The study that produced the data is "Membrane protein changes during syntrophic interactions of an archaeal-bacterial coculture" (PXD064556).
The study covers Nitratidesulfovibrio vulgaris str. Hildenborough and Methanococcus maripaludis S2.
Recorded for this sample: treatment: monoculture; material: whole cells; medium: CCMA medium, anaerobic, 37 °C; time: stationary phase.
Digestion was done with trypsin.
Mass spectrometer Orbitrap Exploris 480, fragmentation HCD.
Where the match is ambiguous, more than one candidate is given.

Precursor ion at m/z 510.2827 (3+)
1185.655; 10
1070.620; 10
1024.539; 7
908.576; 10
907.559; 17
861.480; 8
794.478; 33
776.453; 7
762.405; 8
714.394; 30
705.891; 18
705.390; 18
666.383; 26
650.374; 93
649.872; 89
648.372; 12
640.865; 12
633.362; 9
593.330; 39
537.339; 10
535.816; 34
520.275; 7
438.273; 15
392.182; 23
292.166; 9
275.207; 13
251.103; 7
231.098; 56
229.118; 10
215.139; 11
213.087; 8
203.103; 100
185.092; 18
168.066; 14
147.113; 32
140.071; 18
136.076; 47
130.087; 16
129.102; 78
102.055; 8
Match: TELDYLKEVYKK
Estimated confidence: 99%
Next best: none close
PTMs: none
Chemical formula: C71H113N15O22
Calculated mass: 1527.8185 Da
Precursor mass error: +5.1 ppm
Protein's organism: Methanococcus maripaludis
Fragment assignments:
1185.655; 10 = y9
1070.620; 10 = y8
1024.539; 7 = none
908.576; 10 = none
907.559; 17 = y7
861.480; 8 = none
794.478; 33 = y6
776.453; 7 = none
762.405; 8 = none
714.394; 30 = y11²⁺
705.891; 18 = y11-H2O²⁺ isotope
705.390; 18 = y11-H2O²⁺
666.383; 26 = y5
650.374; 93 = y10²⁺ isotope
649.872; 89 = y10²⁺
648.372; 12 = y5-H2O
640.865; 12 = y10-H2O²⁺
633.362; 9 = none
593.330; 39 = y9²⁺
537.339; 10 = y4
535.816; 34 = y8²⁺
520.275; 7 = int(DYLK)
438.273; 15 = y3
392.182; 23 = int(LDY)
292.166; 9 = int(YK)
275.207; 13 = y2
251.103; 7 = none
231.098; 56 = b2
229.118; 10 = int(LD)
215.139; 11 = none
213.087; 8 = b2-H2O
203.103; 100 = a2
185.092; 18 = none
168.066; 14 = none
147.113; 32 = y1
140.071; 18 = none
136.076; 47 = imm(Y)
130.087; 16 = y1-NH3
129.102; 78 = y1-H2O
102.055; 8 = imm(E)